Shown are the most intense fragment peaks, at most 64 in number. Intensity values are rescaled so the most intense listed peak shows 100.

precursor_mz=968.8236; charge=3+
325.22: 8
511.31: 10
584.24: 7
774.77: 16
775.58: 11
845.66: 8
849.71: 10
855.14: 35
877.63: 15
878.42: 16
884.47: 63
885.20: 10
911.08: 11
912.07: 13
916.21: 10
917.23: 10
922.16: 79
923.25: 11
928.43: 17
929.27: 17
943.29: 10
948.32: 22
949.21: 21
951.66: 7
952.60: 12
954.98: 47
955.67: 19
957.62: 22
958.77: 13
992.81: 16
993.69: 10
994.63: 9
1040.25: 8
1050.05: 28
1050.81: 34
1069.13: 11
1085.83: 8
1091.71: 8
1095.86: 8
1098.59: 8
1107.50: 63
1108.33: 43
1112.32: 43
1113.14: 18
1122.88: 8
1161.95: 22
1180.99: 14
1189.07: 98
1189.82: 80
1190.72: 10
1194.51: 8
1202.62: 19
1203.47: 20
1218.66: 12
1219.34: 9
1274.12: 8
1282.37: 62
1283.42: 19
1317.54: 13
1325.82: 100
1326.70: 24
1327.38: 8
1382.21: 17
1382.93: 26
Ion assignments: b3-H2O (325.22), b4-H2O (511.31), y14(2+) (774.77), y22(3+) (855.14), y8 (877.63), y16(2+) (884.47), y17(2+) (928.43), y18(2+) or y9 (992.81), y10 (1091.71), y20(2+) (1107.50), y21(2+) (1189.07), b10 (1194.51)
Candidate: (+43.01)-VISWYDNESGYSNRVVDLAAYIAKK - 35%; or something else - 65%
Measured neutral mass: 2903.449 Da

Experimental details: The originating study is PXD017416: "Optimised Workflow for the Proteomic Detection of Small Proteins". Sample source (organism): Bacillus subtilis subsp. subtilis str. 168. Experimental condition: strain: 168 trp+; material: cells; extract: Lys-C digest; method: LTQ Orbitrap Elite, CID. These are CID spectra. The fragment scans are low resolution (about ±0.5 m/z).